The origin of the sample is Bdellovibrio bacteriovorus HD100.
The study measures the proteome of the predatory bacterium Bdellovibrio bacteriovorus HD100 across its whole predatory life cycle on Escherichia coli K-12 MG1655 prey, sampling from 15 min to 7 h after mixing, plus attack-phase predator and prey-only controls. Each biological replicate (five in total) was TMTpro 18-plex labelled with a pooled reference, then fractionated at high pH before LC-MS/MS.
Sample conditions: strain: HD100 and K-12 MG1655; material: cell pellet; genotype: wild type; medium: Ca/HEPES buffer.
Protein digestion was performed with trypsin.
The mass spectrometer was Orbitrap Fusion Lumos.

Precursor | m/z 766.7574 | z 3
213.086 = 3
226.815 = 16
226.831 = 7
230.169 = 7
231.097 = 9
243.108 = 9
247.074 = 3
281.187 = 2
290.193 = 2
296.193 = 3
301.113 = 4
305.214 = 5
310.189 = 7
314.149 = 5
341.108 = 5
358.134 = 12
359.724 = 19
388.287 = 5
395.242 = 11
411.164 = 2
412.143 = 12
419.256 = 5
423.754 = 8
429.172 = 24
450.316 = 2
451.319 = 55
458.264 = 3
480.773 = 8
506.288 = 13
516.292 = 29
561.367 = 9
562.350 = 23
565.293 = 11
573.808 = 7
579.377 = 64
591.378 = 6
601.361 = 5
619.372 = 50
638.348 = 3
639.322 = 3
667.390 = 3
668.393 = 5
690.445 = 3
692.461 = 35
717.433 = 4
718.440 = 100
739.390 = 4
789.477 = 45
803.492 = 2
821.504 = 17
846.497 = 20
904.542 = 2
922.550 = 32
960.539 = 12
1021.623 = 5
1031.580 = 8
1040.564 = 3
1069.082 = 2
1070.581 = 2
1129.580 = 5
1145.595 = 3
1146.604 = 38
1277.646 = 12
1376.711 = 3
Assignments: 213.086 [int. TE-H2O], 231.097 [int. TE], 243.108 [int. AGN], 247.074 [int. DM], 290.193 [y2++], 301.113 [int. NAD], 305.214 [cleaved tag], 358.134 [int. GNAD], 419.256 [b1+], 451.319 [y1+], 506.288 [b2+], 561.367 [y2-H2O+], 562.350 [y2-NH3+], 579.377 [y2+], 591.378 [a3+], 601.361 [b3-H2O+], 619.372 [b3+], 690.445 [a4+], 692.461 [y3+], 718.440 [b4+], 789.477 [b5+], 803.492 [y4-H2O+], 821.504 [y4+], 846.497 [b6+], 904.542 [y5-H2O+], 922.550 [y5+], 960.539 [b7+], 1021.623 [y6+], 1031.580 [b8+], 1129.580 [b9-NH3+], 1146.604 [b9+], 1277.646 [b10+], 1376.711 [b11+]
Call: (tmtpro)-NSIVAGNADMVTEIQK(tmtpro), almost certain, 99%
Elemental formula: C86[13C]14H170N22[15N]4O32S; Precursor error: -1.9 ppm; Bonds covered: 15 of 15; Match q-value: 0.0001; Residues whose order the peaks leave open: none